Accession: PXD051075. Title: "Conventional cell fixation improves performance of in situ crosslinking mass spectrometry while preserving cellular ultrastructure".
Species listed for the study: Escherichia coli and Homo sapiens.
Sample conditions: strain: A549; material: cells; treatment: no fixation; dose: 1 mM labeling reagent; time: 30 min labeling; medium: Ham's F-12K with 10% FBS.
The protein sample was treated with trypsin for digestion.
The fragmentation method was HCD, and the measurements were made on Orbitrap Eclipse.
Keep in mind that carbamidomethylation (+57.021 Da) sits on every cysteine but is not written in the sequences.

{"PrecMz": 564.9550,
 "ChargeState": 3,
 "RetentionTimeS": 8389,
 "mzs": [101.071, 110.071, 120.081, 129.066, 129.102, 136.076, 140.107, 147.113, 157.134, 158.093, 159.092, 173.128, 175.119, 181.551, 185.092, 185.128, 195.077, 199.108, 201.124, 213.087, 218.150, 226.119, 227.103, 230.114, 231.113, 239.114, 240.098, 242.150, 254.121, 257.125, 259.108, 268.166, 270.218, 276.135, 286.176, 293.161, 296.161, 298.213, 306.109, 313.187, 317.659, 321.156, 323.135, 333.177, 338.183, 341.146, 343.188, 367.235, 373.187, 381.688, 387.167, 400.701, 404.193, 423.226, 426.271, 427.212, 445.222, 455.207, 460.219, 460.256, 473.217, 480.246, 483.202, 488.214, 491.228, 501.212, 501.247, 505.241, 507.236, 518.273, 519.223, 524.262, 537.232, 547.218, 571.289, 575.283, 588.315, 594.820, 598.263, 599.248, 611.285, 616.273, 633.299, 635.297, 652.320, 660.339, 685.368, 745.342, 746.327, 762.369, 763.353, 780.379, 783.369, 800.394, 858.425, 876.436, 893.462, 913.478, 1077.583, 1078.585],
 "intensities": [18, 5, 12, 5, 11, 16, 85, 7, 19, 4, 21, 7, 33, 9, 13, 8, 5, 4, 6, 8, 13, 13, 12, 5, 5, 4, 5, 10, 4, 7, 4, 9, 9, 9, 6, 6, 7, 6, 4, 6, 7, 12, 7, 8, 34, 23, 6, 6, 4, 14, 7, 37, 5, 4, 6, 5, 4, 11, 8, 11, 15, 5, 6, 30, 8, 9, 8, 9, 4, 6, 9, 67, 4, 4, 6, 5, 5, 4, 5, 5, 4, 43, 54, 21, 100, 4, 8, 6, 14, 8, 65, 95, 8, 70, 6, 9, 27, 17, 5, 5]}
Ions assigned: 175.12 y1 +R; 338.18 y2 +Y; 524.26 y3 +W; 652.32 y4 +Q; 780.38 y5 +Q; 893.46 y6 +L; 1077.58 y7 +K[Propionyl]; 213.09 b2 +DP; 341.15 b3 +Q; 488.21 b4 +F; 616.27 b5 +Q; 800.39 b6 +K[Propionyl]; 400.70 b6(2+); 913.48 b7 +L; 158.09 y1-17; 321.16 y2-17; 507.24 y3-17; 254.12 y3-17(2+); 635.30 y4-17; 763.35 y5-17; 876.44 y6-17; 195.08 b2-18; 323.14 b3-18; 598.26 b5-18; 599.25 b5-17; 783.37 b6-17; 185.09 a2; 460.22 a4; 226.12 internal PQ; 242.15 internal LQ; 257.13 internal QQ; 270.22 internal K[Propionyl]L-28; 276.14 internal QF; 298.21 internal K[Propionyl]L; 313.19 internal QK[Propionyl]; 373.19 internal PQF; 404.19 internal QFQ; 426.27 internal QK[Propionyl]L; 460.26 internal FQK[Propionyl]; 501.25 internal PQFQ; 588.32 internal QFQK[Propionyl]; 685.37 internal PQFQK[Propionyl]; 101.07 immonium Q; 120.08 immonium F; 136.08 immonium Y; 159.09 immonium W; 1078.59 y7+i
Sequences that fit: {"DPQFQK[Propionyl]LQQWYR": "high"}
PTMs: propionylation on K6 | Error: +0.7 ppm | Protein: Glucose-6-phosphate isomerase (GPI, P06744) | Measured neutral mass: 1691.843 Da | Order not fixed by the main ion series: D1-P2